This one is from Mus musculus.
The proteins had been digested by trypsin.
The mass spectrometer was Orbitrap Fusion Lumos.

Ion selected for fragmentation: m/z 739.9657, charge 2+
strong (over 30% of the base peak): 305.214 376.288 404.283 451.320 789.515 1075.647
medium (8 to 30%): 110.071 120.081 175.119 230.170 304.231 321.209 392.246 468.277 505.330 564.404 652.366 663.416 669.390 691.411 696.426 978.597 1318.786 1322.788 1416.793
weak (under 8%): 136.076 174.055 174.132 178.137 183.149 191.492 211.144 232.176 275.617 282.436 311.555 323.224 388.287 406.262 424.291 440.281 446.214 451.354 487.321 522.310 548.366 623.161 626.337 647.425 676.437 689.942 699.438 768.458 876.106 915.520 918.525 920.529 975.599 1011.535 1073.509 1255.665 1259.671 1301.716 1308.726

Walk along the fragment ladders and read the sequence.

Precursor at m/z 739.9657 and 2+, hence neutral mass 1477.917 Da.

Take water plus a proton (19.018) as the start and read the y series from the C-terminus:
y1 451.320: +432.302 = K(+304.21)
y 669.390: +218.070 = a mass that would fit A + M(+15.99), or M + S
y 768.458: +99.068 = V
y 978.597: +210.139 = a mass that would fit L/I + P
y 1075.647: +97.050 = P
Last y ion to whole peptide (MH+): 403.28 = V with the terminal +304.21

Sequence with mass gaps: (+304.21)-VP[210.139 Da]V[218.070 Da]K(+304.21).

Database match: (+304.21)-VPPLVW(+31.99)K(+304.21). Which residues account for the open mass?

210.139 Da is PL, whose residues add up to 210.137.
218.070 Da is W(+31.99), whose residues add up to 218.069.
Calculated mass 1477.915 Da; observed 1477.917 Da.

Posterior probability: 90%
Peak labels:
  1075.65 y6
  404.28 b1
  451.32 y1
  376.29 a1
  305.21 tag ion
  669.39 y2
  978.60 y5
  652.37 y2-NH3
  768.46 y3